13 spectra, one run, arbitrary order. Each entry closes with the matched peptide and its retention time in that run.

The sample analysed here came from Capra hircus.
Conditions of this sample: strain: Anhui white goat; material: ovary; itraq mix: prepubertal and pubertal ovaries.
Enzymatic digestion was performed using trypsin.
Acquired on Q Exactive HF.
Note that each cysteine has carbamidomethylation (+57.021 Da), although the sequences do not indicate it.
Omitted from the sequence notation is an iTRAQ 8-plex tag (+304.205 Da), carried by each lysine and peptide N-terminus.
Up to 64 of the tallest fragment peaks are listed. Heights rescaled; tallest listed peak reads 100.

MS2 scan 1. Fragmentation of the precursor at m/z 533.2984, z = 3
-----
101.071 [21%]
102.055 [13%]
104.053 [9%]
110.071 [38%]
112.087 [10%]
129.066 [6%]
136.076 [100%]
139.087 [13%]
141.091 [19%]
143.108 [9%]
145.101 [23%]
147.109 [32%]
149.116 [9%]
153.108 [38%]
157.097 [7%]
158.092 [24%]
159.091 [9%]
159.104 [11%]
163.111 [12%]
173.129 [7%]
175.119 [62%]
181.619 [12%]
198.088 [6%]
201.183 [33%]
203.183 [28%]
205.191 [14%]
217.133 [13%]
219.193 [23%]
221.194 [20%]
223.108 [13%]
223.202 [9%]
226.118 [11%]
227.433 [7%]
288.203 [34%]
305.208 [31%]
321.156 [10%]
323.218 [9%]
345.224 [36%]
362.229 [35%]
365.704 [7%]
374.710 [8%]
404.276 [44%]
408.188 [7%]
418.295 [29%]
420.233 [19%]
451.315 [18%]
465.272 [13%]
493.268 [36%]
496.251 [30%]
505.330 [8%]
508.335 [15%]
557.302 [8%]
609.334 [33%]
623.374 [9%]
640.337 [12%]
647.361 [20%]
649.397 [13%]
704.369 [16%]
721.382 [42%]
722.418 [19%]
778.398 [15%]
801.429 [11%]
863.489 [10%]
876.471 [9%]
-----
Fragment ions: y1 +R at 175.119, y4 +ASY at 496.251, y5 +I at 609.334, y6 +L at 722.418, b1 +V at 404.276, b3 +EN at 647.361, b5 +TQ at 876.471, y1-NH3 at 158.092, y2-NH3 at 321.156, y3-NH3 at 408.188, a2 at 505.330, Imm-Q at 101.071, Imm-E at 102.055, Imm-R-NH3 at 112.087, Imm-Y at 136.076
Plausible peptides:
- VENTQLIASYR: 0.99
Recorded at 38.6 min

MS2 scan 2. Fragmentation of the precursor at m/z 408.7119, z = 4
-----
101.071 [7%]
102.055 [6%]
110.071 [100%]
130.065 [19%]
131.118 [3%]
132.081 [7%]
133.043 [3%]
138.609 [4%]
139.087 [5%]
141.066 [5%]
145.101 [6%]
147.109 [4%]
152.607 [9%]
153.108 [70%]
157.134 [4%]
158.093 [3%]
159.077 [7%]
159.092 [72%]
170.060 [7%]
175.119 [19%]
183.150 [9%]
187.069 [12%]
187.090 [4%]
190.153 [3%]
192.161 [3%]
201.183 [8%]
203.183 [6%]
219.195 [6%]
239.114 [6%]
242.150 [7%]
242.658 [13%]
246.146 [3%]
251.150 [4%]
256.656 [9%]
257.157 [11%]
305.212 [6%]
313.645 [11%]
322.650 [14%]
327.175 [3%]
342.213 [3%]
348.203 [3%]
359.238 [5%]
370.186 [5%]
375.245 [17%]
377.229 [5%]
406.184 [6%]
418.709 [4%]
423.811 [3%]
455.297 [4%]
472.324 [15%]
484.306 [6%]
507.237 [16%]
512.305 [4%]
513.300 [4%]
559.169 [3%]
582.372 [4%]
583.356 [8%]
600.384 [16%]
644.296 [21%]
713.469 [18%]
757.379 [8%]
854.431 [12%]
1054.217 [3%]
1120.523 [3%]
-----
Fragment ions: y1 +R at 175.119, y3 +AC at 406.184, y4 +T at 507.237, y5 +H at 644.296, y5 2+ at 322.650, y6 +L at 757.379, y7 +P at 854.431, y1-NH3 at 158.093, y5-H2O 2+ at 313.645, y6-H2O 2+ at 370.186, y7-H2O 2+ at 418.709, int. HT at 239.114, int. LH at 251.150, int. PLH at 348.203, Imm-E at 102.055, Imm-H at 110.071, Imm-C(cam) at 133.043, Imm-W at 159.092, whole tag at 305.212
Plausible peptides:
- WGETPLHTACR: 0.99
Probable co-eluting peptide: AHLGALLAR, charge 3, m/z 409.26; its peaks: y3 at 359.238, y4 at 472.324, y6 at 600.384, y7 at 713.469
Recorded at 32.7 min

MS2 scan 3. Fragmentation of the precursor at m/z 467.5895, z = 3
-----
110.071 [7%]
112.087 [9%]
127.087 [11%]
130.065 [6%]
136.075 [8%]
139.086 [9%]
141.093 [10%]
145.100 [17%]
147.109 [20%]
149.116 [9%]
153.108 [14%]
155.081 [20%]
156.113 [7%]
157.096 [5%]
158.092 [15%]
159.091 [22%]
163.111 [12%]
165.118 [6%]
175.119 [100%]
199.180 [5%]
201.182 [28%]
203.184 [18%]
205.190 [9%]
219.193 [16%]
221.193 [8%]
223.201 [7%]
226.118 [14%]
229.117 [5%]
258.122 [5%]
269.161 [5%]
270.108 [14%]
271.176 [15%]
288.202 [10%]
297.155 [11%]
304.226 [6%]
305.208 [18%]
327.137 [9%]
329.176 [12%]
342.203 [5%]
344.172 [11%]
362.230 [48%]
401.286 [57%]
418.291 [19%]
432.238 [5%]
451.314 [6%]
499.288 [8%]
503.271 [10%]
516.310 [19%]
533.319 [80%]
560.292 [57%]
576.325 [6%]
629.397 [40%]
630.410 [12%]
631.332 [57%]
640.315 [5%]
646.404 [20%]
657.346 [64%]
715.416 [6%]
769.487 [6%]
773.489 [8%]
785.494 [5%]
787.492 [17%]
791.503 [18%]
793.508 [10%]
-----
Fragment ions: y1 +R at 175.119, y3 +AW at 432.238, y4 +A at 503.271, y5 +G at 560.292, y6 +P at 657.346, y6 2+ at 329.176, b1 +G at 362.230, b3 +PG at 516.310, b4 +D at 631.332, y1-NH3 at 158.092, y2-NH3 at 344.172, y6-NH3 at 640.315, int. PGA at 226.118, int. PGD at 270.108, int. PGAA at 297.155, Imm-R-NH3 at 112.087, Imm-W at 159.091
Plausible peptides:
- GPGDLPGAAWR: 0.99
Recorded at 39.0 min

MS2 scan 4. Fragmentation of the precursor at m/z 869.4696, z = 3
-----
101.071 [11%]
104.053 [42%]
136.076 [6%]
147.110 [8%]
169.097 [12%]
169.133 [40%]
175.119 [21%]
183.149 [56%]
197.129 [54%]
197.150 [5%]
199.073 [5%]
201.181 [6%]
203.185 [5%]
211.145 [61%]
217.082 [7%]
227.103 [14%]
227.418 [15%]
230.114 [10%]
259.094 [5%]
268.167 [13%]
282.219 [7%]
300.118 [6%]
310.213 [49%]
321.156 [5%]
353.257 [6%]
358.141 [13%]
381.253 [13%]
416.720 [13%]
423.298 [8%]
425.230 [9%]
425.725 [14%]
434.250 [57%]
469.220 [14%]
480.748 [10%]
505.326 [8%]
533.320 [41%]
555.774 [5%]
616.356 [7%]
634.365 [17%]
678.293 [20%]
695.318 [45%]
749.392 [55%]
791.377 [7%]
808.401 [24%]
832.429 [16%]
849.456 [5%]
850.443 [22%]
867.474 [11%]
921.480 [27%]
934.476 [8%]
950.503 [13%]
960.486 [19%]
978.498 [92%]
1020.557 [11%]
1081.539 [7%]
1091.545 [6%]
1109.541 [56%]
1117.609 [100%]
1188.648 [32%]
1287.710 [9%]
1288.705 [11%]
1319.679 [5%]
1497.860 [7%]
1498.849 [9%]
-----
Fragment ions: y1 +R at 175.119, y3 +MY at 469.220, y5 +PE at 695.318, y6 +L at 808.401, y7 +I at 921.480, y8 +V at 1020.557, y9 +P at 1117.609, y10 +A at 1188.648, y11 +V at 1287.710, y13 +PL at 1497.860, b1 +E at 434.250, b2 +V at 533.320, b3 +T at 634.365, b4 +D at 749.392, b5 +T at 850.443, b6 +Q at 978.498, b7 +M at 1109.541, b9 +PL at 1319.679, y2-NH3 at 321.156, y5-NH3 at 678.293, y6-NH3 at 791.377, b3-H2O at 616.356, b5-H2O at 832.429, b6-H2O at 960.486, b7-H2O at 1091.545, a2 at 505.326, a6 at 950.503, int. AP at 169.097, int. PV-CO at 169.133, int. PL-CO at 183.149, int. PV at 197.129, int. TD-H2O at 199.073, int. PL at 211.145, int. TD at 217.082, int. PE at 227.103, int. TQ at 230.114, int. VAP at 268.167, int. PLV at 310.213, int. PEM at 358.141, int. PVIL at 423.298, Imm-Q at 101.071, Imm-M at 104.053, Imm-Y at 136.076, y11 13C at 1288.705
Plausible peptides:
- EVTDTQMPLVAPVILPEMYR: 0.99
Recorded at 58.0 min

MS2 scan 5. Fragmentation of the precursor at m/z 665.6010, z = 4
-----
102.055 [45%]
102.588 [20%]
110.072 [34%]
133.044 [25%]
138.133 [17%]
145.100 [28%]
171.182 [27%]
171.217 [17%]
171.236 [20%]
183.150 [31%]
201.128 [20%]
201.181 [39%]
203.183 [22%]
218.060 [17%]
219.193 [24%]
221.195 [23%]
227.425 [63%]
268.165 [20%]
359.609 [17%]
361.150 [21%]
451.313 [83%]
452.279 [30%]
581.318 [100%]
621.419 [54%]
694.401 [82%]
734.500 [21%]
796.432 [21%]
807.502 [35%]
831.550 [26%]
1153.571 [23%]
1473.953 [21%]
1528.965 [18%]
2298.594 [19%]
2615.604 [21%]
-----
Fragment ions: y1 +K at 451.313, y3 +GL at 621.419, y4 +L at 734.500, y5 +P at 831.550, b1 +F at 452.279, b2 +E at 581.318, b3 +L at 694.401, b7 at 1153.571, int. PLG at 268.165, Imm-E at 102.055
Plausible peptides:
- FELLGCELDGCTEPLGLK: 0.99
Recorded at 57.8 min

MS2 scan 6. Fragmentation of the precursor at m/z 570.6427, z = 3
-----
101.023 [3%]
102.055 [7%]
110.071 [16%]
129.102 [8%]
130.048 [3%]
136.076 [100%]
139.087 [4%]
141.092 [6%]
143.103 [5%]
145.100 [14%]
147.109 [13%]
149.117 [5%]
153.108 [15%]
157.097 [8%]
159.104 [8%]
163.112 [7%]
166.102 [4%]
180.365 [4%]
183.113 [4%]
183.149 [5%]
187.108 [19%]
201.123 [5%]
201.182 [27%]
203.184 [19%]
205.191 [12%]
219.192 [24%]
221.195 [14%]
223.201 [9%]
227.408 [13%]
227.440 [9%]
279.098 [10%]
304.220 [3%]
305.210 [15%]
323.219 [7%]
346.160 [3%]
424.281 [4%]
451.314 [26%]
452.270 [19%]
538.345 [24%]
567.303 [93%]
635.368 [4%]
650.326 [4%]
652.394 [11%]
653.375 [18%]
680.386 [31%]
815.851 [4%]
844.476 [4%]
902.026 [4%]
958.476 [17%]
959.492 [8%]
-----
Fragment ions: y1 +K at 451.314, y2 +S at 538.345, y3 +D at 653.375, b2 +FD at 567.303, b3 +L at 680.386, b5 +YD at 958.476, a1 at 424.281, a3 at 652.394, Imm-Y at 136.076, whole tag at 305.210
Plausible peptides:
- FDLYDVDSK: 0.99
Recorded at 44.5 min

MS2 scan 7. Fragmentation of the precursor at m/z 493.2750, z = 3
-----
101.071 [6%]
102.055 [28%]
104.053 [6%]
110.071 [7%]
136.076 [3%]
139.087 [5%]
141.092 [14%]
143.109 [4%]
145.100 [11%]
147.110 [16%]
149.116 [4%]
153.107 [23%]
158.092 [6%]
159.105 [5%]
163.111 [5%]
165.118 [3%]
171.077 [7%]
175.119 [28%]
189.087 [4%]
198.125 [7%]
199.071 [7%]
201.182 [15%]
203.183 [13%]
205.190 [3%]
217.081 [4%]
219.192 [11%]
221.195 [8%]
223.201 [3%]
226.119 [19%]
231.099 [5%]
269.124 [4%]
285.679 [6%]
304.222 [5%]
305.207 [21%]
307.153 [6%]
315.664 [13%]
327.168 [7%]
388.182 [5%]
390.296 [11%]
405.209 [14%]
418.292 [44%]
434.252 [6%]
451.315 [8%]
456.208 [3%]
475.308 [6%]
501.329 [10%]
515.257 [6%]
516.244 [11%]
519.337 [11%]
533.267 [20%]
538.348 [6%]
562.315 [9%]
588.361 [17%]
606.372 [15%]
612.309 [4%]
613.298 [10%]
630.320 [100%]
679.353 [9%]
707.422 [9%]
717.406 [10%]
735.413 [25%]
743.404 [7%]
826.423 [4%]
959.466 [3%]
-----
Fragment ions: y1 +R at 175.119, y3 +TE at 405.209, y4 +Q at 533.267, y5 +P at 630.320, y5 2+ at 315.664, y6 +I at 743.404, y8 +SE at 959.466, b1 +I at 418.292, b2 +T at 519.337, b3 +S at 606.372, b4 +E at 735.413, y1-NH3 at 158.092, y3-NH3 at 388.182, y4-H2O at 515.257, y4-NH3 at 516.244, y5-H2O at 612.309, y5-NH3 at 613.298, y5-NH3 2+ at 307.153, b2-H2O at 501.329, b3-H2O at 588.361, b4-H2O at 717.406, a1 at 390.296, a4 at 707.422, int. TS-H2O at 171.077, int. TS at 189.087, int. PQ-CO at 198.125, int. SE-H2O at 199.071, int. SE at 217.081, int. PQ at 226.119, int. TE at 231.099, int. PQT at 327.168, int. PQTE at 456.208, Imm-Q at 101.071, Imm-E at 102.055
Plausible peptides:
- ITSEIPQTER: 0.99
Recorded at 34.5 min

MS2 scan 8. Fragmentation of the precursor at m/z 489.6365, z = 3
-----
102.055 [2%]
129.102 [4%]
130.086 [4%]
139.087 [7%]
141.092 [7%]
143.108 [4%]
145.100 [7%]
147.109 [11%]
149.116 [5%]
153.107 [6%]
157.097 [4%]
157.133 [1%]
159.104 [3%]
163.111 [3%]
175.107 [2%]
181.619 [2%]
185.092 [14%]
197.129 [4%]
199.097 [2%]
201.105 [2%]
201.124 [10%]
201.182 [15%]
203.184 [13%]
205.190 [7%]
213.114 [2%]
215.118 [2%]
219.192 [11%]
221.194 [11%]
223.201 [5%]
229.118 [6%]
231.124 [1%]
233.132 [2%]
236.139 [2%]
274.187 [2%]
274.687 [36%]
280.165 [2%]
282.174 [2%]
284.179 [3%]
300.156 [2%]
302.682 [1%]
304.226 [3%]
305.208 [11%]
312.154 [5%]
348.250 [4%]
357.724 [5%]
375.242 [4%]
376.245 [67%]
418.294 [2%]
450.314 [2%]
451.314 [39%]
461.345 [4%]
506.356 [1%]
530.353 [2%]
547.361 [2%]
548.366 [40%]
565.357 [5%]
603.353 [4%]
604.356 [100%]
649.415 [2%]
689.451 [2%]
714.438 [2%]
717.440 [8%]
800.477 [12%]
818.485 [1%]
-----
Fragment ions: y1 +K at 451.314, y2 +P at 548.366, y2 2+ at 274.687, y3 +T at 649.415, b1 +A at 376.245, b3 +ID at 604.356, b4 +I at 717.440, b5 +T at 818.485, y2-H2O at 530.353, b5-H2O at 800.477, a1 at 348.250, int. ID at 229.118, whole tag at 305.208
Plausible peptides:
- AIDITTPK: 0.99
Recorded at 36.0 min

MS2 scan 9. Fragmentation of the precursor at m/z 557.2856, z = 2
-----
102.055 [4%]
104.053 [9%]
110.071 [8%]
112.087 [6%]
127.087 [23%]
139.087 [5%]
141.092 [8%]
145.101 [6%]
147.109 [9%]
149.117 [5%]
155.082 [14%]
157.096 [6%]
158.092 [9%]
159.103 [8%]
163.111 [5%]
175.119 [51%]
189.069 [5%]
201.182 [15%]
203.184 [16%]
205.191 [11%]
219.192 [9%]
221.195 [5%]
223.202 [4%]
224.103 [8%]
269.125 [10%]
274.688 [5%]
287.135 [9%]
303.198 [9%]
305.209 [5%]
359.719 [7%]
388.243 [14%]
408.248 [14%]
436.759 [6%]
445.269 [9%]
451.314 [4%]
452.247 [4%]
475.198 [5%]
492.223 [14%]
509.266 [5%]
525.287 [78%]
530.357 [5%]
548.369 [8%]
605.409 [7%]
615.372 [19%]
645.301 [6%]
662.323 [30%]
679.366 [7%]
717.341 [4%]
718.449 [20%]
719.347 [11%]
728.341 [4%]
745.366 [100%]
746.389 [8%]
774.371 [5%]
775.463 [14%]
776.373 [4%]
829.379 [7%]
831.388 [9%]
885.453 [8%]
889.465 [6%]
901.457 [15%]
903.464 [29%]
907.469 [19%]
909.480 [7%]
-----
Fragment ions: y1 +R at 175.119, y4 +GME at 492.223, y6 +GL at 662.323, b1 +M(ox) at 452.247, b2 +G at 509.266, b4 +LG at 679.366, y1-NH3 at 158.092, y2-NH3 at 287.135, y4-NH3 at 475.198, y6-NH3 at 645.301, b2-CH4SO at 445.269, b4-CH4SO at 615.372, p-CH4SO 2+ at 525.287, Imm-E at 102.055, Imm-M at 104.053, Imm-R-NH3 at 112.087, whole tag at 305.209
Plausible peptides:
- M(ox)GLGMER: 0.98
Recorded at 25.6 min

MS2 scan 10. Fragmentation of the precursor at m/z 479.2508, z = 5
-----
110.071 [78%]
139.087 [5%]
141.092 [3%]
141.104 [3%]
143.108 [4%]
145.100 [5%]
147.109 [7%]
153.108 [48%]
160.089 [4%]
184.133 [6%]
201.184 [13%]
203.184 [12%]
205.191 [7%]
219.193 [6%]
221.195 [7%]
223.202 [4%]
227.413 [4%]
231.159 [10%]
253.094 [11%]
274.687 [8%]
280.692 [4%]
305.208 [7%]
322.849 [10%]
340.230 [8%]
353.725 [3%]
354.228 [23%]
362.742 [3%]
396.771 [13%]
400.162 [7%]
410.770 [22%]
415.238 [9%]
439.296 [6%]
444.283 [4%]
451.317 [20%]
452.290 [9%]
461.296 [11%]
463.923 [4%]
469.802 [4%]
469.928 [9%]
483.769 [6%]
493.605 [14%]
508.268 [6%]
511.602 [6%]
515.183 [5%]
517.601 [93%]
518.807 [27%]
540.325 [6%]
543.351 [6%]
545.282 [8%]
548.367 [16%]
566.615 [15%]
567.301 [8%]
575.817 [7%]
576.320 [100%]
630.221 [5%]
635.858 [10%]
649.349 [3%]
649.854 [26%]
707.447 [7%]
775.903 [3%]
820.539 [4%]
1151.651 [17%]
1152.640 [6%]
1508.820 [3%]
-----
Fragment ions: y1 +K at 451.317, y2 +P at 548.367, y2 2+ at 274.687, b1 2+ +R at 231.159, b2 2+ +V at 280.692, b3 +F at 707.447, b3 2+ at 354.228, b4 +I at 820.539, b4 2+ at 410.770, b5 2+ +T at 461.296, b6 2+ +D at 518.807, b7 2+ +D at 576.320, b8 2+ +F at 649.854, b10 2+ +HD at 775.903, b10 3+ at 517.601, b11 3+ +M(ox) at 566.615, b2-NH3 at 543.351, b5-H2O 2+ at 452.290, int. HD at 253.094, int. DFH at 400.162, Imm-H at 110.071
Plausible peptides:
- RVFITDDFHDM(ox)M(ox)PK: 0.99
Recorded at 35.4 min

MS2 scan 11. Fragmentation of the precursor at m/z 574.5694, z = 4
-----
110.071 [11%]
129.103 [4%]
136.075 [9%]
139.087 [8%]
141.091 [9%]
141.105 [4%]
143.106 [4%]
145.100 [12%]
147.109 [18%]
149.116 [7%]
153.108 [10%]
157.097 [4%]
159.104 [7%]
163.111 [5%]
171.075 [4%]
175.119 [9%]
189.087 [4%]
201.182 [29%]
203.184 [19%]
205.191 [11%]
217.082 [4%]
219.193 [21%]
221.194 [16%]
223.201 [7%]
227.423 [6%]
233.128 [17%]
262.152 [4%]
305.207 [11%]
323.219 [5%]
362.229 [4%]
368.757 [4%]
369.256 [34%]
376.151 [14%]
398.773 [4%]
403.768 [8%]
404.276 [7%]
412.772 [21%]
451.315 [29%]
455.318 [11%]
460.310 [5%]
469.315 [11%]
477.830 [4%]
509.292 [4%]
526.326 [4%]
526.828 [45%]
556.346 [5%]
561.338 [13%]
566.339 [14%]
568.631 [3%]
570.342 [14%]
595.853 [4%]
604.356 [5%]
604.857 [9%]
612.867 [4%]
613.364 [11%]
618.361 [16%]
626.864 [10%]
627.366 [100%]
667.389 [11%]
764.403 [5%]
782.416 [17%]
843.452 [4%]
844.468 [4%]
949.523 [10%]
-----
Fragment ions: y1 +K at 451.315, y2 +D at 566.339, y3 +T at 667.389, y4 +D at 782.416, b1 2+ +K at 369.256, b2 2+ +S at 412.772, b3 2+ +I at 469.315, b4 2+ +D at 526.828, b5 2+ +S at 570.342, b6 2+ +N at 627.366, y4-H2O at 764.403, b2-H2O 2+ at 403.768, b3-H2O 2+ at 460.310, b5-H2O 2+ at 561.338, b6-H2O 2+ at 618.361, int. DT-CO at 189.087, int. DT at 217.082, int. PYD at 376.151, Imm-Y at 136.075
Plausible peptides:
- KSIDSNPYDTDK: 0.99
Recorded at 28.5 min

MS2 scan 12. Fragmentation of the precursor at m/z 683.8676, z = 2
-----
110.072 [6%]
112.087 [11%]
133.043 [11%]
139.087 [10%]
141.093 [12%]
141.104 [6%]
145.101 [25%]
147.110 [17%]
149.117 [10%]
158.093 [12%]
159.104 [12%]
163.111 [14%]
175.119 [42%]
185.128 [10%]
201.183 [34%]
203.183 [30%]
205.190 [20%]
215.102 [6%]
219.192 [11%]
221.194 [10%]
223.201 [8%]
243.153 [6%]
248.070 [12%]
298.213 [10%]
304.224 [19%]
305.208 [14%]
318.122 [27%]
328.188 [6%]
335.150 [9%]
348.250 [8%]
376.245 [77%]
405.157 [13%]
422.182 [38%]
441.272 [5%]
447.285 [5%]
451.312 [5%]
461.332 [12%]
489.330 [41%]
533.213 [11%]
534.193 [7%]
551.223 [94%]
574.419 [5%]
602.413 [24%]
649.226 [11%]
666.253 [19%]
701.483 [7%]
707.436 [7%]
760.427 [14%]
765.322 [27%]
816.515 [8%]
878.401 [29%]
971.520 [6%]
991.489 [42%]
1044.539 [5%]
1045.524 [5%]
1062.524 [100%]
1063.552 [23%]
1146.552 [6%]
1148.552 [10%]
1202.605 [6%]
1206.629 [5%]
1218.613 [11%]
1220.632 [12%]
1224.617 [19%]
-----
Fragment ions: y1 +R at 175.119, y2 +C at 335.150, y3 +S at 422.182, y4 +E at 551.223, y5 +D at 666.253, y6 +V at 765.322, y7 +I at 878.401, y8 +L at 991.489, b1 +A at 376.245, b2 +L at 489.330, b3 +I at 602.413, b4 +V at 701.483, b5 +D at 816.515, y1-NH3 at 158.093, y2-NH3 at 318.122, y3-NH3 at 405.157, y4-H2O at 533.213, y4-NH3 at 534.193, y5-NH3 at 649.226, a1 at 348.250, a2 at 461.332, a3 at 574.419, int. VD at 215.102, int. SC at 248.070, int. IVD at 328.188, int. LIVD at 441.272, Imm-R-NH3 at 112.087, Imm-C(cam) at 133.043
Plausible peptides:
- ALIVDESCR: 0.99
Recorded at 34.7 min

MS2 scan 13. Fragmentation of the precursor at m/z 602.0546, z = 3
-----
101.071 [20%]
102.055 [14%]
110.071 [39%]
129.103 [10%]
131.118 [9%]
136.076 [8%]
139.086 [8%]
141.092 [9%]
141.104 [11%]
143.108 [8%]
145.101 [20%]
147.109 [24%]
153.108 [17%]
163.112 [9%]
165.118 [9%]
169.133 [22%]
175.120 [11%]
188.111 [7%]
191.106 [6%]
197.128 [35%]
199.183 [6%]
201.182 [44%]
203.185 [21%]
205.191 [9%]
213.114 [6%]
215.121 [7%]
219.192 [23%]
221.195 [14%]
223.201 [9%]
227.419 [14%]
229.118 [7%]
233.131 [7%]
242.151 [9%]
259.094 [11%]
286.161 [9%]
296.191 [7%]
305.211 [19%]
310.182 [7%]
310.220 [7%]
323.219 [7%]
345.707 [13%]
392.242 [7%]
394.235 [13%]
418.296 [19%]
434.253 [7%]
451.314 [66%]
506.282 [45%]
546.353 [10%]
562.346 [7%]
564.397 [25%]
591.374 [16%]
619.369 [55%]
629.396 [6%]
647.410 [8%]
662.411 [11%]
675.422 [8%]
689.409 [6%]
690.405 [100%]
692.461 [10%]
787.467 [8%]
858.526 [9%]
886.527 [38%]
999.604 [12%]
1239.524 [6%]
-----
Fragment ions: y1 +K at 451.314, y2 +L at 564.397, y3 +Q at 692.461, b1 +S at 392.242, b2 +N at 506.282, b3 +L at 619.369, b4 +A at 690.405, b5 +P at 787.467, b6 +V at 886.527, b7 +I at 999.604, y3-NH3 at 675.422, a3 at 591.374, a4 at 662.411, a6 at 858.526, Imm-Q at 101.071, whole tag at 305.211
Plausible peptides:
- SNLAPVILQLK: 0.99
Recorded at 53.1 min